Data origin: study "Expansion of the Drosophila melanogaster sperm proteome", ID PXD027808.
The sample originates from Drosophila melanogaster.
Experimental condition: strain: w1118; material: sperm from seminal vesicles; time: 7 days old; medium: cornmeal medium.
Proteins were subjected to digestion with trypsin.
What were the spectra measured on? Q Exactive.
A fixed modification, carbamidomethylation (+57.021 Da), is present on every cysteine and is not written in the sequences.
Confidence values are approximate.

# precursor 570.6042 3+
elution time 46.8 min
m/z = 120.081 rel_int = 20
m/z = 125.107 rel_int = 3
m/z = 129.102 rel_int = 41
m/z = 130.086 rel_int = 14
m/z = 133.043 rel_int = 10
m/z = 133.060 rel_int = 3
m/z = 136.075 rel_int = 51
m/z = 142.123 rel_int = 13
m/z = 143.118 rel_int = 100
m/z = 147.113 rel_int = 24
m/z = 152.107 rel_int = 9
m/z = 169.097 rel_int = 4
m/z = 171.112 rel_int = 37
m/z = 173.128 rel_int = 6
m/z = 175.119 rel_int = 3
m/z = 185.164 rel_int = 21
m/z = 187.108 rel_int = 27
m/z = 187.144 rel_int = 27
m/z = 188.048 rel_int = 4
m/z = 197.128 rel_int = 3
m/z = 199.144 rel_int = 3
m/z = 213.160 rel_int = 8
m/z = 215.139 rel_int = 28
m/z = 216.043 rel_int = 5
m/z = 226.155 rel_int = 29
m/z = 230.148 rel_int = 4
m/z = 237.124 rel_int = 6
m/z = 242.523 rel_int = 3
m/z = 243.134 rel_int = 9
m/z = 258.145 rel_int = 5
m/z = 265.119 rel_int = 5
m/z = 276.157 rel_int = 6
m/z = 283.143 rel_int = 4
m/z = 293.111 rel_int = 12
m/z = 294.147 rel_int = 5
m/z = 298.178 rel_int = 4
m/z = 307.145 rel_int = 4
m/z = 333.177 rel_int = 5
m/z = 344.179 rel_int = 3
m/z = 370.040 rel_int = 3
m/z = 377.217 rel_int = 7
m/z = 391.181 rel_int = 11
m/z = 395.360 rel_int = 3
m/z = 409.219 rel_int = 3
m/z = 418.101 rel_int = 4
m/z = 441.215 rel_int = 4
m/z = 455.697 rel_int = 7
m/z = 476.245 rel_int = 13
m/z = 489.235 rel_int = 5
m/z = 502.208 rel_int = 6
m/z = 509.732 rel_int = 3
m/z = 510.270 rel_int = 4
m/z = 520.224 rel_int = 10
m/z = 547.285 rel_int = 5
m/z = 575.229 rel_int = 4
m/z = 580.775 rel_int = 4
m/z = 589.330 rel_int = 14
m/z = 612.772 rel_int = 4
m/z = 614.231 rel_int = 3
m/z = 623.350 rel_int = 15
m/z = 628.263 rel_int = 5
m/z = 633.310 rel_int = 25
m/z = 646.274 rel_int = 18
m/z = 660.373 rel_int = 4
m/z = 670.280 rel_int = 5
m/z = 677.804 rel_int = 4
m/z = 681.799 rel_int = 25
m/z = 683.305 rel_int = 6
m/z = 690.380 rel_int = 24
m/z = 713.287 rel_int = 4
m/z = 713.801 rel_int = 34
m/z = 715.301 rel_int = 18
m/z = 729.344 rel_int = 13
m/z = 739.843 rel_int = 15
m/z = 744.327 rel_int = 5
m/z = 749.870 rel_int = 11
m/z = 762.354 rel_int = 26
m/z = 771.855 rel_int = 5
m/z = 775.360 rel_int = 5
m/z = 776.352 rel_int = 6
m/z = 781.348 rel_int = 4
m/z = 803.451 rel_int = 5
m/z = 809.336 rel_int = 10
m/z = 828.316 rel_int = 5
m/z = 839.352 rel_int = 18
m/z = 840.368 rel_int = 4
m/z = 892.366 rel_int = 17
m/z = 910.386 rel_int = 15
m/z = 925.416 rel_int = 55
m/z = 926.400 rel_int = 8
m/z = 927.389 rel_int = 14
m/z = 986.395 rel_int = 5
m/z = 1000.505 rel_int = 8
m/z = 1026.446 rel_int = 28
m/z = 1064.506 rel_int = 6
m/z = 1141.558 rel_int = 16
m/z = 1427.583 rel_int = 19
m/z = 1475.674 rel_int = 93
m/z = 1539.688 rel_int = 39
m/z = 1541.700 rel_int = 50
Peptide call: AVLSDCPKPEGDFM(ox)K - confident, 99%
PTMs: oxidation on M14
Formula: C73H116N18O25S2
Calculated monoisotopic mass: 1708.7800 Da
Precursor mass error: +6.3 ppm
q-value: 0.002
Species: Drosophila melanogaster
Observed mass: 1708.791 Da
Cleavage: one end was not made by the enzyme
Order not shown by the fragments: A1-V2, P7-K8, P9-D12
Identified fragments: y1 (147.113), y2 (294.147), y3 (441.215), y7 (839.352), y9 (1064.506), y10 2+ (612.772), y11 2+ (670.280), y12 2+ (713.801), y13 (1539.688), b2 (171.112), y1-H2O (129.102), y1-NH3 (130.086), y2-CH4SO (230.148), y3-CH4SO (377.217), y7-CH4SO (775.360), y9-CH4SO (1000.505), y10-CH4SO 2+ (580.775), y12-CH4SO 2+ (681.799), y13-CH4SO (1475.674), a2 (143.118), immonium F (120.081), immonium C(cam) (133.043)